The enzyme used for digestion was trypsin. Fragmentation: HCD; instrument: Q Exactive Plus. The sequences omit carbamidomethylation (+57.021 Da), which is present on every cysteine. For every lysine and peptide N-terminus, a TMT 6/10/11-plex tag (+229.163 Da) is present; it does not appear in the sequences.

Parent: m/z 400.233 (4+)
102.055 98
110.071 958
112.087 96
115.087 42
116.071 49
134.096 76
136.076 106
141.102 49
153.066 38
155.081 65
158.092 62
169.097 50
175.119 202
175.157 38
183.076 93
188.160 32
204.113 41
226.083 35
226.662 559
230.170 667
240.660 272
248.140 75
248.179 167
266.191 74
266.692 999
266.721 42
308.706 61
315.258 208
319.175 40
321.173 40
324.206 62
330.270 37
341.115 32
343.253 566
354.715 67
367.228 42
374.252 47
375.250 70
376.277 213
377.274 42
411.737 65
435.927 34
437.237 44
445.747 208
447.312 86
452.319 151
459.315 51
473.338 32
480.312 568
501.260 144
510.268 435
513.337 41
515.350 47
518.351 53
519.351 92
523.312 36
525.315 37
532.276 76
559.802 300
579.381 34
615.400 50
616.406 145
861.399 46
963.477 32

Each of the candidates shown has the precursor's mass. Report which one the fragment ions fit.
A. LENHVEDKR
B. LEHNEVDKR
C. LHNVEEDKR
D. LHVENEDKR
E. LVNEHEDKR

D. Count the b and y ions that match: 5 for A, 4 for B, 8 for C, 12 for D and 5 for E.

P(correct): 99%
Peak annotations:
102.055 → imm. E
110.071 → imm. H
112.087 → imm. R-NH3
158.092 → y1-NH3
175.119 → y1
230.170 → tag ion
240.660 → b2++
266.692 → y2++
315.258 → a1
324.206 → y3++
343.253 → b1
354.715 → b4++
411.737 → b5++
437.237 → y5-NH3++
445.747 → y5++
452.319 → a2
480.312 → b2
501.260 → y6-H2O++
510.268 → y6++
515.350 → y2-NH3
559.802 → y7++
579.381 → b3